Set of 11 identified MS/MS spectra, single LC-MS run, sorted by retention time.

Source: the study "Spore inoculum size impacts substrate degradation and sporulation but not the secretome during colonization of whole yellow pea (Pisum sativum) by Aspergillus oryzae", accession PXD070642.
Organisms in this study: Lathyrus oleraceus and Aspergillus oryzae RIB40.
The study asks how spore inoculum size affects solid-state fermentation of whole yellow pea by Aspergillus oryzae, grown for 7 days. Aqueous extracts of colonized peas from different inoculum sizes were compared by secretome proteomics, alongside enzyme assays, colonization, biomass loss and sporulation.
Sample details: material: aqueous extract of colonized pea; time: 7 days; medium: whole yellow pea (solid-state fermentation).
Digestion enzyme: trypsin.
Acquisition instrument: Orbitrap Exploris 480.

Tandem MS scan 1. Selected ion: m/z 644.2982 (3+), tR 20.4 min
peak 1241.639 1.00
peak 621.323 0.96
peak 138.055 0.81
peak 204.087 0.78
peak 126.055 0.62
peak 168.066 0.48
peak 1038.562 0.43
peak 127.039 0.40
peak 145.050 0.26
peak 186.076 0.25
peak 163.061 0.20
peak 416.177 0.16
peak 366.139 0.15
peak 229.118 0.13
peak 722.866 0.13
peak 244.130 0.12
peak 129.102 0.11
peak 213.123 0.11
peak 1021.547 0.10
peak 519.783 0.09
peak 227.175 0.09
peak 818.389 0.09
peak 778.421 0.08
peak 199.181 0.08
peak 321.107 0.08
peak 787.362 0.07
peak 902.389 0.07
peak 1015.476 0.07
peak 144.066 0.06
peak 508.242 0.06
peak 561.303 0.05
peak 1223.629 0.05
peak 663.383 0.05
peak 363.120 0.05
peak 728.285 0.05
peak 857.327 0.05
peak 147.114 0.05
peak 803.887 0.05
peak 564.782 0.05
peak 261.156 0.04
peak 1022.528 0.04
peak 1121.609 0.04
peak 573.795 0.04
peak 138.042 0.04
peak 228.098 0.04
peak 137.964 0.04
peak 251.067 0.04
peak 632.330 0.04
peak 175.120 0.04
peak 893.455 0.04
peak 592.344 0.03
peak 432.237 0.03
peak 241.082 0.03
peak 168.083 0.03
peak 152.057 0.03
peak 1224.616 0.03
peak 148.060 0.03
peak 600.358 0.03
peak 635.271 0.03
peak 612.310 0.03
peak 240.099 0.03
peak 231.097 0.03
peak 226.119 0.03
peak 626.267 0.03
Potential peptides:
  ILIDHADN[Glycan:HexNAc2Hex3]K [0.90]
Observed mass: 1929.873 Da
Ions assigned:
  129.102 y1-18
  138.055 HexNAc fragment
  144.066 HexNAc fragment
  147.114 y1
  168.066 HexNAc-2H2O
  186.076 HexNAc-H2O
  199.181 a2
  204.087 HexNAc
  227.175 b2
  229.118 internal-ID
  244.130 y2-17
  261.156 y2
  366.139 HexHexNAc
  519.783 Y0^2+
  592.344 b5
  621.323 Y1^2+
  663.383 b6
  722.866 Y2^2+
  778.421 b7
  803.887 Y3^2+
  1038.562 Y0
  1241.639 Y1

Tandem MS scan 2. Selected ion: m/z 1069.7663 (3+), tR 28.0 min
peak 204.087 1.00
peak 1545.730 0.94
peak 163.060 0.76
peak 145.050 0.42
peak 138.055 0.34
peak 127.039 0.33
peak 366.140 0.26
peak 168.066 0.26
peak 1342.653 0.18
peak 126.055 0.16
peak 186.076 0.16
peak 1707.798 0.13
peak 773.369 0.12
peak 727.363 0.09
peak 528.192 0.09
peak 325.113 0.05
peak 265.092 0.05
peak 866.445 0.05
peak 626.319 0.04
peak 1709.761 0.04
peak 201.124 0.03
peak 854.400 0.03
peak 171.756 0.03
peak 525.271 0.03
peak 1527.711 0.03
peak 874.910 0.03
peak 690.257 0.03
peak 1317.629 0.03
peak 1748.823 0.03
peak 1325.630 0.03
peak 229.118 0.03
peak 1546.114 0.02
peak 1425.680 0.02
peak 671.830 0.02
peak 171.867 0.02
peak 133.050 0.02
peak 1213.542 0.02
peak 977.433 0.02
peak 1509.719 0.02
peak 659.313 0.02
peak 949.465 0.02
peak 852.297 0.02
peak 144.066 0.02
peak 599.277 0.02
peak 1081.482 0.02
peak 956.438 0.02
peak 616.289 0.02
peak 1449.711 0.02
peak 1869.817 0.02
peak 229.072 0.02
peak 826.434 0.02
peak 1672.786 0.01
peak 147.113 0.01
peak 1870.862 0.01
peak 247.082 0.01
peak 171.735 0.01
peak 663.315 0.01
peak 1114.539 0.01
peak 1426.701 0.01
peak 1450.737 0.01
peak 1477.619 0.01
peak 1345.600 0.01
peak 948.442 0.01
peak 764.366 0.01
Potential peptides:
  DLSSN[Glycan:HexNAc2Hex9]VTTGSYAK [0.90]
Observed mass: 3206.277 Da
Ions assigned:
  138.055 HexNAc fragment
  144.066 HexNAc fragment
  147.113 y1
  168.066 HexNAc-2H2O
  186.076 HexNAc-H2O
  201.124 a2
  204.087 HexNAc
  229.118 b2
  366.140 HexHexNAc
  525.271 y5
  528.192 Hex2HexNAc
  599.277 b6-17
  616.289 b6
  626.319 y6
  671.830 Y0^2+
  727.363 y7
  773.369 Y1^2+
  826.434 y8
  874.910 Y2^2+
  1114.539 y11
  1342.653 Y0
  1545.730 Y1
  1748.823 Y2

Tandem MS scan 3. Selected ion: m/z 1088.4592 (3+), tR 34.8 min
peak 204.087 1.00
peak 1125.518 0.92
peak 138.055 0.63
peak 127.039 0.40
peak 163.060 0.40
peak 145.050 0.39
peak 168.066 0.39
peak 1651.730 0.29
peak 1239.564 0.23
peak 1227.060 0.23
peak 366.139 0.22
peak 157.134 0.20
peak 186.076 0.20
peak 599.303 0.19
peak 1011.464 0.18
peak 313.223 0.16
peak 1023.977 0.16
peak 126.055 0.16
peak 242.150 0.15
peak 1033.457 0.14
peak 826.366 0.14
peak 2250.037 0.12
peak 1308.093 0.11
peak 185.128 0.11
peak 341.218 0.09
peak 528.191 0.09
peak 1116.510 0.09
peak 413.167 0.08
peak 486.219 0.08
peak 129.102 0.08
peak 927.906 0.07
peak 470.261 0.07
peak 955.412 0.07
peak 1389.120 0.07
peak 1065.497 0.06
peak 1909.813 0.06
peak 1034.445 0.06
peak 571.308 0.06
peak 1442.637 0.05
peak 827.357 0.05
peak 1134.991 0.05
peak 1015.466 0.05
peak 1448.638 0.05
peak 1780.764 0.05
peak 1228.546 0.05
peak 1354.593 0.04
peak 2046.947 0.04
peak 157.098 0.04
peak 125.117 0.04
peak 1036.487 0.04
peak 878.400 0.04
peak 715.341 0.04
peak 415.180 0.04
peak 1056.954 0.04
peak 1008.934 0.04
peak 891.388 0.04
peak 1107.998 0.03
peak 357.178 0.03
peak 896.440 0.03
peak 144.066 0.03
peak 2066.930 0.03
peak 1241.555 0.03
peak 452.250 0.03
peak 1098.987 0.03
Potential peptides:
  AIGVEEPEADPTYYHNN[Glycan:HexNAc2Hex5]K [0.90]
Observed mass: 3262.356 Da
Ions assigned:
  129.102 y1-18
  138.055 HexNAc fragment
  144.066 HexNAc fragment
  157.098 internal-GV
  157.134 a2
  168.066 HexNAc-2H2O
  185.128 b2
  186.076 HexNAc-H2O
  204.087 HexNAc
  242.150 b3
  313.223 a4
  341.218 b4
  366.139 HexHexNAc
  413.167 internal-PEAD
  415.180 internal-GVEE
  452.250 b5-18
  470.261 b5
  528.191 Hex2HexNAc
  571.308 a6
  599.303 b6
  896.440 b9
  1011.464 b10
  1023.977 Y0^2+
  1036.487 y8
  1125.518 Y1^2+
  1227.060 Y2^2+
  1448.638 y12
  2046.947 Y0
  2250.037 Y1

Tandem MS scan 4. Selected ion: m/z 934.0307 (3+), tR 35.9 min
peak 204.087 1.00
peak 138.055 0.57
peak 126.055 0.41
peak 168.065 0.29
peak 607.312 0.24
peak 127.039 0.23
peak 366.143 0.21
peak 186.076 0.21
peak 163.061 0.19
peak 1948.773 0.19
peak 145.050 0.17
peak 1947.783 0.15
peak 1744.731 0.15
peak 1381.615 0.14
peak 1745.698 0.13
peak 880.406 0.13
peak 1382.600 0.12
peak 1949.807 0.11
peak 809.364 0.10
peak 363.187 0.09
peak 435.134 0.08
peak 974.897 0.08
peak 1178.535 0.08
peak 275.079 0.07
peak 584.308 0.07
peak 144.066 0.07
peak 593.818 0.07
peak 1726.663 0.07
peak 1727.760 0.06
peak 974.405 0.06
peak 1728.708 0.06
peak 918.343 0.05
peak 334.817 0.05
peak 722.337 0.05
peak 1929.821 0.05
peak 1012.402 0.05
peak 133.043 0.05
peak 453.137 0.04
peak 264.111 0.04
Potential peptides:
  EYC[Carbamidomethyl]NPSN[Glycan:HexNAc2Hex4]ASDPFSEK at M+1 [0.90]
Observed mass: 2799.070 Da (M+1 peak)
Ions assigned:
  133.043 imm C(cam)
  138.055 HexNAc fragment
  144.066 HexNAc fragment
  168.065 HexNAc-2H2O
  186.076 HexNAc-H2O
  204.087 HexNAc
  275.079 internal-C[Carbamidomethyl]N
  363.187 y3
  366.143 HexHexNAc
  435.134 b3-18
  453.137 b3
  607.312 y5
  722.337 y6
  809.364 y7
  880.406 y8
  918.343 b8-18
  974.405 Y1^2+
  1178.535 y11
  1744.731 Y0
  1947.783 Y1
  1948.773 Y1 iso1

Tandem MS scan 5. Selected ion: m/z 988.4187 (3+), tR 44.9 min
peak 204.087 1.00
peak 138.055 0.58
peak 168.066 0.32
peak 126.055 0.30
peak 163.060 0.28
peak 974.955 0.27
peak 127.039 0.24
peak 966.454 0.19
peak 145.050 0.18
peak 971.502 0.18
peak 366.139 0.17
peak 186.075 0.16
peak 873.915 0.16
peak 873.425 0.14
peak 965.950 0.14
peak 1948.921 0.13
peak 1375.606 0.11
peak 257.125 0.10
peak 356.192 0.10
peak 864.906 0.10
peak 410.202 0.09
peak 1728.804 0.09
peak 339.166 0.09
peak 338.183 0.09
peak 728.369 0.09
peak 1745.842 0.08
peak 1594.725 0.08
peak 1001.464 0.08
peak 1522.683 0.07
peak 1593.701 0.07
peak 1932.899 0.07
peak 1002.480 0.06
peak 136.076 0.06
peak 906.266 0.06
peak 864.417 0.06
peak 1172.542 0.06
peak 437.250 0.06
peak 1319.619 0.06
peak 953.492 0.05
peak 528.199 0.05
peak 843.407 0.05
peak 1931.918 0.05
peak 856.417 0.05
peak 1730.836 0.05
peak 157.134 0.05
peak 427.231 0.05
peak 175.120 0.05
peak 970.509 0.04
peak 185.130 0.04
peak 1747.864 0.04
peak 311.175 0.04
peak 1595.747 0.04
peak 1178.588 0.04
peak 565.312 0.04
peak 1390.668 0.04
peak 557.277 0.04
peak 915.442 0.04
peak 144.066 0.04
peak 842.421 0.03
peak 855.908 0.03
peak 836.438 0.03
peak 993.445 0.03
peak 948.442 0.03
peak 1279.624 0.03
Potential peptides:
  QGAVAFGN[Glycan:HexNAc2Hex5]GTDYQVYR at M+1 [0.90]
Observed mass: 2962.234 Da (M+1 peak)
Ions assigned:
  136.076 imm Y
  138.055 HexNAc fragment
  144.066 HexNAc fragment
  168.066 HexNAc-2H2O
  175.120 y1
  186.075 HexNAc-H2O
  204.087 HexNAc
  257.125 b3
  338.183 y2
  339.166 b4-17
  356.192 b4
  366.139 HexHexNAc
  410.202 b5-17
  427.231 b5
  437.250 y3
  528.199 Hex2HexNAc
  557.277 b6-17
  565.312 y4
  728.369 y5
  843.407 y6
  873.425 Y0^2+
  974.955 Y1^2+
  1001.464 y8
  1172.542 y10
  1319.619 y11
  1745.842 Y0
  1948.921 Y1

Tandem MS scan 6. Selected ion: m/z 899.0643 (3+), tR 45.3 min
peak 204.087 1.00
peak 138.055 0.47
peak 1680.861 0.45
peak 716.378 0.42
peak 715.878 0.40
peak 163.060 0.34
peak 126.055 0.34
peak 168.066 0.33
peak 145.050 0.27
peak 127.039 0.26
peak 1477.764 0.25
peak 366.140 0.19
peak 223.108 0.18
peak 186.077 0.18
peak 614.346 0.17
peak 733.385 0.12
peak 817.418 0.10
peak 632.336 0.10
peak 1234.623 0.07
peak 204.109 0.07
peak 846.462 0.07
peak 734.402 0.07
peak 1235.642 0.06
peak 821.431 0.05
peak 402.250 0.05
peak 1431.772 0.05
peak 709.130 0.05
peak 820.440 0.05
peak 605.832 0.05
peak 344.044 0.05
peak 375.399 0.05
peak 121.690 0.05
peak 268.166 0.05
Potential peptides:
  SYPVAN[Glycan:HexNAc2Hex5]LTTENIR at M+1 [0.90]
Observed mass: 2694.171 Da (M+1 peak)
Ions assigned:
  138.055 HexNAc fragment
  168.066 HexNAc-2H2O
  186.077 HexNAc-H2O
  204.087 HexNAc
  223.108 a2
  268.166 internal-PVA
  366.140 HexHexNAc
  402.250 y3
  605.832 y11-17^2+
  614.346 y11^2+
  632.336 y5
  733.385 y6
  846.462 y7
  1477.764 Y0
  1680.861 Y1

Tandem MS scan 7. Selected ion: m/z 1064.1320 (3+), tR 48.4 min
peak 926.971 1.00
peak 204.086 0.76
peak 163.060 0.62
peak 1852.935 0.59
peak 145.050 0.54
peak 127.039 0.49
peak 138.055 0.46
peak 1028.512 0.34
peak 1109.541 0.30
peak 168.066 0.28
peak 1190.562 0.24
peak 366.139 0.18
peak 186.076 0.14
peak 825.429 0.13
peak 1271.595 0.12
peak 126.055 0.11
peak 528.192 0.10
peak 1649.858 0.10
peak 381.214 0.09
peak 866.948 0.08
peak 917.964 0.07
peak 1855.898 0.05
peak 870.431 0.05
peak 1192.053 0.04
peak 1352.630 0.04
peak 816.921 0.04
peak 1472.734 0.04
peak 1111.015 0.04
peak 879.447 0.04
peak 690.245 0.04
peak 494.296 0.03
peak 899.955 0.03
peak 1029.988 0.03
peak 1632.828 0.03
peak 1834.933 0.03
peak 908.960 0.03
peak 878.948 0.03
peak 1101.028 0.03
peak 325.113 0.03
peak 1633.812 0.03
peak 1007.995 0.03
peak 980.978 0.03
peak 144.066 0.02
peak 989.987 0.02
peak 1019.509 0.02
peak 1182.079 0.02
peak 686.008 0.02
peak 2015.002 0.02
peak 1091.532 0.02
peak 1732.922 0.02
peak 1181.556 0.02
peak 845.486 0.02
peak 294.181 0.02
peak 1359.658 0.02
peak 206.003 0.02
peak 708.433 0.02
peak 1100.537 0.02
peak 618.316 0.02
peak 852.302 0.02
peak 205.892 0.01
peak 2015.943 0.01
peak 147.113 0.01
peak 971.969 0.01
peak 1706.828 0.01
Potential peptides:
  LPEYTSN[Glycan:HexNAc2Hex7]HTLISFK [0.90]
Observed mass: 3189.374 Da
Ions assigned:
  138.055 HexNAc fragment
  144.066 HexNAc fragment
  147.113 y1
  168.066 HexNAc-2H2O
  186.076 HexNAc-H2O
  204.086 HexNAc
  294.181 y2
  366.139 HexHexNAc
  381.214 y3
  494.296 y4
  528.192 Hex2HexNAc
  618.316 Y1^3+
  686.008 Y2^3+
  708.433 y6
  825.429 Y0^2+
  845.486 y7
  926.971 Y1^2+
  1028.512 Y2^2+
  1109.541 Y3^2+
  1190.562 Y4^2+
  1271.595 Y5^2+
  1649.858 Y0
  1852.935 Y1

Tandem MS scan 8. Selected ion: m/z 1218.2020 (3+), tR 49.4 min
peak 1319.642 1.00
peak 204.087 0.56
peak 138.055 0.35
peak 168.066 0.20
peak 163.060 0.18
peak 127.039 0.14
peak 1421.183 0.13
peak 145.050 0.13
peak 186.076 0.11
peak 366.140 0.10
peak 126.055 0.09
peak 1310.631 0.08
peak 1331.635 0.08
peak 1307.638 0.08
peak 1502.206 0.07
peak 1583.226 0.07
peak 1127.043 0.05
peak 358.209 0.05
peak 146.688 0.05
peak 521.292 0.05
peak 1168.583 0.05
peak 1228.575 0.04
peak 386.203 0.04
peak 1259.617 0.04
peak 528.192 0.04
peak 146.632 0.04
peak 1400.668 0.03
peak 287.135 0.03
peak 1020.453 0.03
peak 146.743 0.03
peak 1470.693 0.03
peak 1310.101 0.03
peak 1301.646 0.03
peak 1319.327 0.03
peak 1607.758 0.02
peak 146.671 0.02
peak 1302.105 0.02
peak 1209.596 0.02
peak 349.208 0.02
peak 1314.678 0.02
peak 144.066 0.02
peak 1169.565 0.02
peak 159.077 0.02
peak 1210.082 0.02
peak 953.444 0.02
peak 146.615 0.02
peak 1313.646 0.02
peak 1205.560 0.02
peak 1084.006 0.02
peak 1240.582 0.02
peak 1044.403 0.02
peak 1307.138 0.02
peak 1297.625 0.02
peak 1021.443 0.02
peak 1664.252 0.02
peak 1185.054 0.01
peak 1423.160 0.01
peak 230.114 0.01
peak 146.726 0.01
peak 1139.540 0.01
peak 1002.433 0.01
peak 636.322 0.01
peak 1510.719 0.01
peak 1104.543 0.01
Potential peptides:
  TGAGVSTTGLWHYPASVN[Glycan:HexNAc2Hex5]DTATTK at M+1 [0.90]
Observed mass: 3651.584 Da (M+1 peak)
Ions assigned:
  138.055 HexNAc fragment
  144.066 HexNAc fragment
  159.077 b2
  168.066 HexNAc-2H2O
  186.076 HexNAc-H2O
  204.087 HexNAc
  230.114 b3
  287.135 b4
  349.208 y3
  358.209 a5
  366.140 HexHexNAc
  386.203 b5
  521.292 y5
  528.192 Hex2HexNAc
  636.322 y6
  1104.543 y11
  1168.583 b12
  1319.642 Y1^2+
  1331.635 b13
  1421.183 Y2^2+
  1502.206 Y3^2+
  1583.226 Y4^2+
  1664.252 Y5^2+

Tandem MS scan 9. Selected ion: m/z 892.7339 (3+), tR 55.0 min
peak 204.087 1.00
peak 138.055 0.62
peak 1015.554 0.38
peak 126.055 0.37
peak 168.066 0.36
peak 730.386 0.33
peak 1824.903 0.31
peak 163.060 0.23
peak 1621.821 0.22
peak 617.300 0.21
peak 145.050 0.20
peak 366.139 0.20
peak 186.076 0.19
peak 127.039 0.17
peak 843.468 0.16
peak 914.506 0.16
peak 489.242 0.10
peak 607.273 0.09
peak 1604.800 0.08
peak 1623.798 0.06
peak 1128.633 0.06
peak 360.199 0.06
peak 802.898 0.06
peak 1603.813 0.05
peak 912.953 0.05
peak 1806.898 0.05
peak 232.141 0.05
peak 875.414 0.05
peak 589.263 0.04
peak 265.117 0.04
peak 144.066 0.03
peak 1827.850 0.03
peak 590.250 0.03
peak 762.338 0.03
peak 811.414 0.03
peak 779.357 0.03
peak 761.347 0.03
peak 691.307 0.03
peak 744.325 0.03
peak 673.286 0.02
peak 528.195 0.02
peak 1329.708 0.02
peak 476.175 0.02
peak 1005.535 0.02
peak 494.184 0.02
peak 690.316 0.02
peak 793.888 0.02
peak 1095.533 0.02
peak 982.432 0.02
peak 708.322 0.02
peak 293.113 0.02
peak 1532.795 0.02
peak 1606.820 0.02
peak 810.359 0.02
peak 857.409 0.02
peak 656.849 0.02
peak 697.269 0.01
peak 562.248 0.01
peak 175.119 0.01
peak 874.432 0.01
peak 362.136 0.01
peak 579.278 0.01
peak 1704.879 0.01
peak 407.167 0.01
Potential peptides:
  EYSN[Glycan:HexNAc2Hex4]ITAILQEQGR [0.90]
Observed mass: 2675.180 Da
Ions assigned:
  138.055 HexNAc fragment
  144.066 HexNAc fragment
  168.066 HexNAc-2H2O
  175.119 y1
  186.076 HexNAc-H2O
  204.087 HexNAc
  232.141 y2
  265.117 a2
  293.113 b2
  360.199 y3
  362.136 b3-18
  366.139 HexHexNAc
  476.175 b4-18
  489.242 y4
  494.184 b4
  528.195 Hex2HexNAc
  579.278 a5
  589.263 b5-18
  590.250 b5-17
  607.273 b5
  617.300 y5
  656.849 y12-17^2+
  690.316 b6-18
  708.322 b6
  730.386 y6
  761.347 b7-18
  762.338 b7-17
  779.357 b7
  811.414 Y0^2+
  843.468 y7
  874.432 b8-18
  875.414 b8-17
  912.953 Y1^2+
  914.506 y8
  1015.554 y9
  1128.633 y10
  1329.708 y12
  1621.821 Y0
  1824.903 Y1

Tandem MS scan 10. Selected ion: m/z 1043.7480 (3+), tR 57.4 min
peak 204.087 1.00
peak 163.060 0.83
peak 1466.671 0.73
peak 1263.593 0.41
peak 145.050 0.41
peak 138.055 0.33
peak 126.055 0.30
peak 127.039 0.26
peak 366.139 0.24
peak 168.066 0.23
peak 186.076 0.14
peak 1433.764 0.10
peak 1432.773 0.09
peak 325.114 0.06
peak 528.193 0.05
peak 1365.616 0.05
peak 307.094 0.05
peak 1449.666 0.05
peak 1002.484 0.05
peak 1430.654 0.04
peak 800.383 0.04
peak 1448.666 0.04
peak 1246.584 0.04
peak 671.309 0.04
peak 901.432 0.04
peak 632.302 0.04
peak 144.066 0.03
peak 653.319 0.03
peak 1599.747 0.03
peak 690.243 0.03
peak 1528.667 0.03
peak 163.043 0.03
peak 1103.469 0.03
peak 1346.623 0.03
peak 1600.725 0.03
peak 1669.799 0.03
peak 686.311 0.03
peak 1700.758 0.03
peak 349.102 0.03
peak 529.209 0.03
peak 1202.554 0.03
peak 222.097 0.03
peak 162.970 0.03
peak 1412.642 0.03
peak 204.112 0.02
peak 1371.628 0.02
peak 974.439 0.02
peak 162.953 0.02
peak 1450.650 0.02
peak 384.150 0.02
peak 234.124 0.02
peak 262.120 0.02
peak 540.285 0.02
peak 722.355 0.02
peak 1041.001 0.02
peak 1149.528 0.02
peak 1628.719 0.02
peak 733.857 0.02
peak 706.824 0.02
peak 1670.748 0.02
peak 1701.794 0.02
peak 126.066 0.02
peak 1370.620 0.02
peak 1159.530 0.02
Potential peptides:
  N[Glycan:HexNAc2Hex9]FTTFYDDLK at M+1 [0.90]
Observed mass: 3128.222 Da (M+1 peak)
Ions assigned:
  138.055 HexNAc fragment
  144.066 HexNAc fragment
  168.066 HexNAc-2H2O
  186.076 HexNAc-H2O
  204.087 HexNAc
  234.124 a2
  262.120 b2
  366.139 HexHexNAc
  528.193 Hex2HexNAc
  632.302 Y0^2+
  653.319 y5
  800.383 y6
  901.432 y7
  1002.484 y8
  1263.593 Y0
  1466.671 Y1

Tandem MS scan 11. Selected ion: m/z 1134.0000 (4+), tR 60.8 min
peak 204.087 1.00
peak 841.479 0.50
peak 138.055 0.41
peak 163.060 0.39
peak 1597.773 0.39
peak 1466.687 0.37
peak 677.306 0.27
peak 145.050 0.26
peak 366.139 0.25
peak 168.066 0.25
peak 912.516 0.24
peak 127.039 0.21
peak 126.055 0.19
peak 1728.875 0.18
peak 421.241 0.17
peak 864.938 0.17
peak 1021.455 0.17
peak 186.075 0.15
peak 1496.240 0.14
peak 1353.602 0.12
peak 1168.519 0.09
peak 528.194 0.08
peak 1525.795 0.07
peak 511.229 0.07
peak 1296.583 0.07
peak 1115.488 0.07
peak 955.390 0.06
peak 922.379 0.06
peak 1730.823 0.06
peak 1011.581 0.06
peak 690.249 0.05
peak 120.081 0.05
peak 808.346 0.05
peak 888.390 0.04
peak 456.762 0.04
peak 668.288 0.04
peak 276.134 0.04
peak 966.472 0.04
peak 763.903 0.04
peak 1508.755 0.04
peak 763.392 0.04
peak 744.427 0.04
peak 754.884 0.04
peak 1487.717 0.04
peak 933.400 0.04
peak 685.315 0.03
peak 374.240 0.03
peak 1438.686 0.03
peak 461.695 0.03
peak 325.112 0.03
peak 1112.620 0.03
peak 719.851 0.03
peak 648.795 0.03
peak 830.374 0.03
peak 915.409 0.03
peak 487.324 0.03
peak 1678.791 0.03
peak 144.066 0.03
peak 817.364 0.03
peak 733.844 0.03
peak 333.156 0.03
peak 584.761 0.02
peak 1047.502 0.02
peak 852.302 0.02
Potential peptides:
  RDYNC[Carbamidomethyl]VNVFQGIPDN[Glycan:HexNAc2Hex7]STVAPGAEINIK at M+1 [0.90]
Observed mass: 4531.971 Da (M+1 peak)
Ions assigned:
  120.081 imm F
  138.055 HexNAc fragment
  144.066 HexNAc fragment
  168.066 HexNAc-2H2O
  186.075 HexNAc-H2O
  204.087 HexNAc
  276.134 internal-FQ
  333.156 internal-FQG
  366.139 HexHexNAc
  374.240 y3
  421.241 y8^2+
  456.762 y9^2+
  461.695 b7^2+
  487.324 y4
  511.229 b8^2+
  528.194 Hex2HexNAc
  584.761 b9^2+
  648.795 b10^2+
  677.306 b11^2+
  733.844 b12^2+
  744.427 y7
  754.884 y15-17^2+
  763.392 y15^2+
  808.346 b6
  841.479 y8
  888.390 b15-17^2+
  912.516 y9
  922.379 b7
  1011.581 y10
  1021.455 b8
  1112.620 y11
  1168.519 b9
  1296.583 b10
  1353.602 b11
  1438.686 a12
  1466.687 b12
  1496.240 Y0^2+
  1508.755 y15-17
  1525.795 y15
  1597.773 Y1^2+
  1678.791 b14